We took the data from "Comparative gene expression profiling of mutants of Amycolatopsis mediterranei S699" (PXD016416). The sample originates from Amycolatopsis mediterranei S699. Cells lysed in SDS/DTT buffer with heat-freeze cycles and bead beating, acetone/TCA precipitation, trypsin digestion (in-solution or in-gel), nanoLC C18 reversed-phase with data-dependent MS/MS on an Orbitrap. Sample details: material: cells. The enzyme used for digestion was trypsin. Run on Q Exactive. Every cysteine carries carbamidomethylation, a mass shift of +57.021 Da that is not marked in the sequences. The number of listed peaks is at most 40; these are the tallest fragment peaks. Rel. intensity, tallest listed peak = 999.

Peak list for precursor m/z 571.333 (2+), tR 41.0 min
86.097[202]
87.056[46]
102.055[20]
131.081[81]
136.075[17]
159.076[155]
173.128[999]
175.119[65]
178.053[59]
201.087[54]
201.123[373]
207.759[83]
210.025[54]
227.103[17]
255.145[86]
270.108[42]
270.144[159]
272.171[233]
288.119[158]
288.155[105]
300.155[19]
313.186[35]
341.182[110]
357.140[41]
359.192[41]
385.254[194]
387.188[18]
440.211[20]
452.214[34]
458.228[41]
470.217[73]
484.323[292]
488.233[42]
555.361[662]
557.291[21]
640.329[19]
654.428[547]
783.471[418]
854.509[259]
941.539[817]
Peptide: SLSAEVAVIPR
Conf.: secure, 99%
Elemental formula: C50H88N14O16; Theoretical neutral mass: 1140.6503 Da; Share of listed intensity explained: 92%; Backbone bonds with an ion: 9 of 10; Protein match: Polyribonucleotide nucleotidyltransferase (pnp, A0A9R0UBP2); Position in protein: 357-367; Neutral mass: 1140.651 Da; Residues the ladder does not order: S1-L2
Marked peaks:
imm(L/I) 86.097
imm(E) 102.055
internal SA-CO 131.081
internal SA 159.076
a2 173.128
y1 175.119
internal AE 201.087
b2 201.123
y2-NH3 255.145
internal SAE-H2O 270.108
b3-H2O 270.144
y2 272.171
internal SAE 288.119
b3 288.155
internal AEV 300.155
b4-H2O 341.182
b4 359.192
y3 385.254
internal SAEV 387.188
y4 484.323
b5 488.233
y5 555.361
b7-H2O 640.329
y6 654.428
y7 783.471
y8 854.509
y9 941.539